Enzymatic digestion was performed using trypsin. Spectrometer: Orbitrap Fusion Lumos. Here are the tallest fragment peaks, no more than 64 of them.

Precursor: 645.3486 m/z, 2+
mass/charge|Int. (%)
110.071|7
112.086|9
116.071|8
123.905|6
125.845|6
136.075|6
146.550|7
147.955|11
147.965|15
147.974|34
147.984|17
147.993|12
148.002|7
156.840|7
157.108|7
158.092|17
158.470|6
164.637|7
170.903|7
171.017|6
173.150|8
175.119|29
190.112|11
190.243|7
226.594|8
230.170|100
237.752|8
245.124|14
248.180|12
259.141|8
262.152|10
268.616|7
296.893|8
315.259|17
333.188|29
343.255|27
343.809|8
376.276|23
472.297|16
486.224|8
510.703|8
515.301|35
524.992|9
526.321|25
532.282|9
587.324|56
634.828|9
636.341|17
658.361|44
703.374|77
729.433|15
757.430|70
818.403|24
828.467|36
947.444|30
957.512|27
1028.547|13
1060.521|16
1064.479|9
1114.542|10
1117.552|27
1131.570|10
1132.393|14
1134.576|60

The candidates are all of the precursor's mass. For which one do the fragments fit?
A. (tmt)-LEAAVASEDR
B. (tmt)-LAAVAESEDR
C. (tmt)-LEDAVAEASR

C, sequence (tmt)-LEDAVAEASR.

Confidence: near certain
Annotation: 230.17 tag ion, 703.37 y7, 757.43 b5, 587.32 b3, 658.36 b4, 828.47 b6, 947.44 y9, 175.12 y1, 333.19 y3, 343.26 b1, 957.51 b7, 818.40 y8, 158.09 y1-NH3, 315.26 a1, 636.34 p-H2O++, 472.30 b2, 729.43 a5, 245.12 y2-NH3, 1028.55 b8, 262.15 y2, 112.09 R-NH3 immonium, 157.11 y1-H2O